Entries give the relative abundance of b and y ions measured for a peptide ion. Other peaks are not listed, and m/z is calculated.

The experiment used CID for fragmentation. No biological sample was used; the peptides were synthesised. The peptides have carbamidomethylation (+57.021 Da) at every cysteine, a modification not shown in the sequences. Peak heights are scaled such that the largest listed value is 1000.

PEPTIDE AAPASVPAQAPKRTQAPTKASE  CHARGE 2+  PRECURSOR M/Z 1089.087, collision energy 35
```text
(311.1714,9) (b4)
(398.2034,30) (b5)
(434.2245,32) (y4)
(497.2718,32) (b6)
(535.2722,6) (y5)
(545.3062,4) (b12(2+))
(594.3246,3) (b7)
(623.3568,3) (b13(2+))
(632.3250,138) (y6)
(657.3622,8) (y12(2+))
(665.3617,4) (b8)
(703.3621,60) (y7)
(737.9099,11) (b15(2+))
(756.9101,9) (y14(2+))
(773.4285,23) (b16(2+))
(792.4286,8) (y15(2+))
(793.4203,8) (b9)
(821.9548,5) (b17(2+))
(831.4207,4) (y8)
(840.9550,750) (y16(2+))
(864.4574,34) (b10)
(872.4786,11) (b18(2+))
(890.4892,85) (y17(2+))
(932.4683,34) (y9)
(934.0052,80) (y18(2+))
(936.5261,216) (b19(2+))
(961.5101,4) (b11)
(969.5238,4) (y19(2+))
(972.0447,158) (b20(2+))
(1015.5607,137) (b21(2+))
(1018.0502,1000) (y20(2+))
(1053.5687,30) (y21(2+))
(1089.6051,2) (b12)
(1216.6644,12) (y11)
(1245.7062,44) (b13)
(1313.7172,349) (y12)
(1346.7539,22) (b14)
(1384.7543,150) (y13)
(1474.8125,99) (b15)
(1512.8129,28) (y14)
(1545.8496,262) (b16)
(1583.8500,35) (y15)
(1642.9023,4) (b17)
(1680.9027,724) (y16)
(1743.9501,11) (b18)
(1779.9712,22) (y17)
(1867.0032,21) (y18)
(1938.0403,8) (y19)
(1943.0822,1) (b20)
```

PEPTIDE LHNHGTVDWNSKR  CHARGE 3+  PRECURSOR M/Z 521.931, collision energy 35
```text
(175.1190,94) (y1)
(183.1002,14) (b3(2+))
(251.1503,312) (b2)
(252.6481,74) (y4(2+))
(280.1404,37) (b5(2+))
(303.2139,28) (y2)
(330.6642,43) (b6(2+))
(345.6877,516) (y5(2+))
(365.1932,66) (b3)
(380.1985,55) (b7(2+))
(390.2459,108) (y3)
(403.2012,53) (y6(2+))
(437.7119,312) (b8(2+))
(452.7354,51) (y7(2+))
(502.2521,234) (b4)
(503.2592,329) (y8(2+))
(504.2889,529) (y4)
(530.7516,187) (b9(2+))
(559.2736,14) (b5)
(587.7731,84) (b10(2+))
(600.2994,257) (y10(2+))
(631.2891,86) (b11(2+))
(657.3209,1000) (y11(2+))
(660.3212,80) (b6)
(690.3682,316) (y5)
(695.3365,88) (b12(2+))
(725.8503,104) (y12(2+))
(759.3896,50) (b7)
(805.3951,134) (y6)
(874.4166,265) (b8)
(904.4636,34) (y7)
(1005.5112,9) (y8)
(1060.4958,5) (b9)
(1062.5327,30) (y9)
(1174.5388,1) (b10)
(1261.5708,5) (b11)
```

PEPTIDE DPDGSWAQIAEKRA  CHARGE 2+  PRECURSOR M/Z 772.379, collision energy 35
```text
(246.1561,5) (y2)
(328.1139,7) (b3)
(374.2510,48) (y3)
(385.1354,8) (b4)
(408.2403,4) (y7(2+))
(472.1674,16) (b5)
(503.2936,27) (y4)
(536.7985,21) (y9(2+))
(574.3307,56) (y5)
(580.3146,10) (y10(2+))
(608.8253,218) (y11(2+))
(658.2467,30) (b6)
(666.3387,83) (y12(2+))
(687.4148,39) (y6)
(714.8651,1000) (y13(2+))
(727.8548,139) (b13(2+))
(729.2839,28) (b7)
(815.4734,31) (y7)
(857.3424,15) (b8)
(886.5105,78) (y8)
(970.4265,23) (b9)
(1041.4636,14) (b10)
(1072.5898,24) (y9)
(1159.6218,9) (y10)
(1170.5062,24) (b11)
(1216.6433,9) (y11)
(1298.6012,3) (b12)
(1331.6703,4) (y12)
(1454.7023,1) (b13)
```

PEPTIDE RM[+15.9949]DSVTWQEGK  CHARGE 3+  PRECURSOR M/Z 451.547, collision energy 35
```text
(147.1128,44) (y1)
(167.0921,8) (y3(2+))
(204.1343,78) (y2)
(210.0890,6) (b3(2+))
(231.1214,15) (y4(2+))
(253.6050,88) (b4(2+))
(303.1392,242) (b5(2+))
(304.1438,42) (b2)
(324.1610,208) (y5(2+))
(333.1768,112) (y3)
(353.6631,556) (b6(2+))
(374.6848,1000) (y6(2+))
(419.1707,146) (b3)
(424.2191,281) (y7(2+))
(446.7027,22) (b7(2+))
(461.2354,172) (y4)
(506.2028,181) (b4)
(510.7320,143) (b8(2+))
(525.2485,17) (y9(2+))
(575.2533,166) (b9(2+))
(603.7640,131) (b10(2+))
(605.2712,571) (b5)
(647.3148,364) (y5)
(706.3188,128) (b6)
(748.3624,517) (y6)
(847.4308,13) (y7)
(892.3982,5) (b7)
```

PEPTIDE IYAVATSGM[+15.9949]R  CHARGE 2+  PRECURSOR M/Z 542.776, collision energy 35
```text
(175.1190,15) (y1)
(277.1547,395) (b2)
(284.1314,14) (y5(2+))
(319.6500,3) (y6(2+))
(322.1544,21) (y2)
(348.1918,372) (b3)
(369.1842,2) (y7(2+))
(379.1758,260) (y3)
(404.7027,95) (y8(2+))
(447.2602,449) (b4)
(466.2079,282) (y4)
(486.2344,58) (y9(2+))
(518.2973,333) (b5)
(567.2555,574) (y5)
(619.3450,131) (b6)
(638.2927,1000) (y6)
(706.3770,99) (b7)
(737.3610,420) (y7)
(763.3985,16) (b8)
(808.3982,926) (y8)
(910.4339,35) (b9)
(971.4615,32) (y9)
```

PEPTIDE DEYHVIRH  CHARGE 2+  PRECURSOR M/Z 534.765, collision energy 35
```text
(156.0768,275) (y1)
(245.0768,221) (b2)
(262.6688,32) (y4(2+))
(273.1032,30) (b4(2+))
(312.1779,305) (y2)
(322.6374,20) (b5(2+))
(331.1983,477) (y5(2+))
(379.1794,75) (b6(2+))
(408.1401,103) (b3)
(412.7299,1000) (y6(2+))
(425.2619,686) (y3)
(457.2299,402) (b7(2+))
(477.2512,547) (y7(2+))
(524.3303,661) (y4)
(545.1990,154) (b4)
(644.2675,401) (b5)
(661.3893,369) (y5)
(757.3515,168) (b6)
(824.4526,40) (y6)
(913.4526,802) (b7)
```

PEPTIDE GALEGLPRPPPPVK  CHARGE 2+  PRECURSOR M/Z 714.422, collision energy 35
```text
(242.1499,19) (b3)
(246.1812,5) (y2)
(343.2340,21) (y3)
(371.1925,17) (b4)
(428.2140,52) (b5)
(440.2867,50) (y4)
(444.2767,47) (y8(2+))
(446.2560,7) (b9(2+))
(500.8188,28) (y9(2+))
(529.3295,163) (y10(2+))
(537.3395,22) (y5)
(541.2980,70) (b6)
(543.3087,50) (b11(2+))
(591.8351,18) (b12(2+))
(593.8508,75) (y11(2+))
(634.3923,178) (y6)
(638.3508,6) (b7)
(641.3693,18) (b13(2+))
(650.3928,107) (y12(2+))
(685.9114,43) (y13(2+))
(790.4934,37) (y7)
(794.4519,202) (b8)
(887.5461,1000) (y8)
(891.5047,21) (b9)
(988.5574,19) (b10)
(1000.6302,39) (y9)
(1057.6517,162) (y10)
(1085.6102,17) (b11)
(1182.6630,7) (b12)
(1186.6942,34) (y11)
(1281.7313,75) (b13)
(1299.7783,15) (y12)
```

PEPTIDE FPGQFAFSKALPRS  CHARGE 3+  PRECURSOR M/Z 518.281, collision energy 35
```text
(180.1055,1) (y3(2+))
(236.6475,2) (y4(2+))
(245.1284,67) (b2)
(262.1510,2) (y2)
(272.1661,7) (y5(2+))
(302.1499,14) (b3)
(336.2136,32) (y6(2+))
(359.2037,171) (y3)
(379.7296,37) (y7(2+))
(430.2085,36) (b4)
(453.2638,59) (y8(2+))
(472.2878,128) (y4)
(488.7823,109) (y9(2+))
(541.2769,37) (b10(2+))
(543.3250,288) (y5)
(562.3166,171) (y10(2+))
(577.2769,19) (b5)
(597.8190,28) (b11(2+))
(626.3458,83) (y11(2+))
(646.3453,70) (b12(2+))
(648.3140,52) (b6)
(654.8566,1000) (y12(2+))
(671.4199,30) (y6)
(703.3830,512) (y13(2+))
(724.3959,11) (b13(2+))
(758.4519,36) (y7)
(795.3824,38) (b7)
(882.4145,23) (b8)
(905.5203,21) (y8)
(976.5574,8) (y9)
(1010.5094,11) (b9)
(1081.5465,1) (b10)
(1123.6259,7) (y10)
(1194.6306,1) (b11)
```

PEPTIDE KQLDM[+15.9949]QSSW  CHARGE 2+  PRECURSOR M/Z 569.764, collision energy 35
```text
(205.0972,412) (y1)
(243.1396,5) (b4(2+))
(257.1608,39) (b2)
(292.1292,308) (y2)
(370.2449,203) (b3)
(379.1612,84) (y3)
(380.6866,18) (b6(2+))
(424.2025,21) (b7(2+))
(467.7186,68) (b8(2+))
(485.2718,129) (b4)
(507.2198,89) (y4)
(632.3073,129) (b5)
(654.2552,91) (y5)
(760.3658,310) (b6)
(769.2821,188) (y6)
(847.3978,465) (b7)
(882.3662,93) (y7)
(934.4299,1000) (b8)
(1010.4247,7) (y8)
```

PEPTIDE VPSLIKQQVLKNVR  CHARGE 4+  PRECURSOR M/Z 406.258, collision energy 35
```text
(175.1190,44) (y1)
(194.6188,11) (y3(2+))
(197.1284,30) (b2)
(274.1874,16) (y2)
(284.1605,11) (b3)
(286.1836,5) (y7(3+))
(315.2083,44) (y5(2+))
(319.7154,29) (b6(2+))
(328.8698,58) (y8(3+))
(364.7425,25) (y6(2+))
(383.7447,21) (b7(2+))
(388.2303,170) (y3)
(397.2445,86) (b4)
(409.2628,10) (y10(3+))
(412.2676,10) (b11(3+))
(446.9575,56) (y11(3+))
(447.7740,34) (b8(2+))
(450.2819,34) (b12(3+))
(475.9682,1000) (y12(3+))
(483.3047,70) (b13(3+))
(492.8011,42) (y8(2+))
(497.3082,35) (b9(2+))
(516.3253,65) (y4)
(553.8502,6) (b10(2+))
(556.8486,41) (y9(2+))
(613.3906,57) (y10(2+))
(617.8977,7) (b11(2+))
(629.4093,26) (y5)
(638.4236,19) (b6)
(669.9326,35) (y11(2+))
(674.9192,4) (b12(2+))
(713.4487,36) (y12(2+))
(724.4534,1) (b13(2+))
(728.4777,6) (y6)
(856.5363,1) (y7)
(894.5407,1) (b8)
(984.5949,1) (y8)
(993.6091,1) (b9)
```

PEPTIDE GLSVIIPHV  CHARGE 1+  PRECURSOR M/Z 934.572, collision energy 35
```text
(352.1979,1000) (y3)
(357.2133,25) (b4)
(465.2820,88) (y4)
(470.2973,131) (b5)
(578.3661,54) (y5)
(583.3813,108) (b6)
(677.4344,19) (y6)
(680.4341,23) (b7)
(764.4665,42) (y7)
(817.4930,437) (b8)
(877.5505,3) (y8)
```

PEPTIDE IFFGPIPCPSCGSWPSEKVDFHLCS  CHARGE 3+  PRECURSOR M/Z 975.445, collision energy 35
```text
(379.1646,13) (y3)
(408.2282,8) (b3)
(439.1973,11) (y7(2+))
(465.2496,23) (b4)
(516.2235,10) (y4)
(562.3024,24) (b5)
(611.2820,3) (y10(2+))
(659.8085,33) (y11(2+))
(663.2919,39) (y5)
(675.3865,152) (b6)
(752.8481,28) (y12(2+))
(772.4392,26) (b7)
(778.3188,8) (y6)
(796.3641,7) (y13(2+))
(824.8749,11) (y14(2+))
(877.3873,21) (y7)
(932.4698,43) (b8)
(996.9326,85) (y17(2+))
(1005.4822,3) (y8)
(1074.0081,9) (b19(2+))
(1076.9479,28) (y18(2+))
(1116.5547,20) (b10)
(1125.4742,1000) (y19(2+))
(1131.5216,25) (b20(2+))
(1182.0164,11) (y20(2+))
(1205.0558,12) (b21(2+))
(1221.5569,7) (y10)
(1230.5427,284) (y21(2+))
(1259.0535,220) (y22(2+))
(1276.5853,1) (b11)
(1318.6096,15) (y11)
(1330.1272,24) (b23(2+))
(1332.5876,141) (y23(2+))
(1333.6068,61) (b12)
(1406.1218,3) (y24(2+))
(1420.6388,7) (b13)
(1504.6890,3) (y12)
(1591.7209,4) (y13)
(1606.7181,11) (b14)
(1648.7424,1) (y14)
(1992.8579,1) (y17)
```

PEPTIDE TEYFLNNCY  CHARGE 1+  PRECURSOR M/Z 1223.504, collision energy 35
```text
(342.1118,25) (y2)
(394.1609,85) (b3)
(456.1548,102) (y3)
(541.2293,116) (b4)
(570.1977,505) (y4)
(654.3134,240) (b5)
(683.2817,649) (y5)
(768.3563,311) (b6)
(830.3502,668) (y6)
(882.3992,475) (b7)
(993.4135,978) (y7)
(1042.4298,1000) (b8)
(1122.4561,3) (y8)
```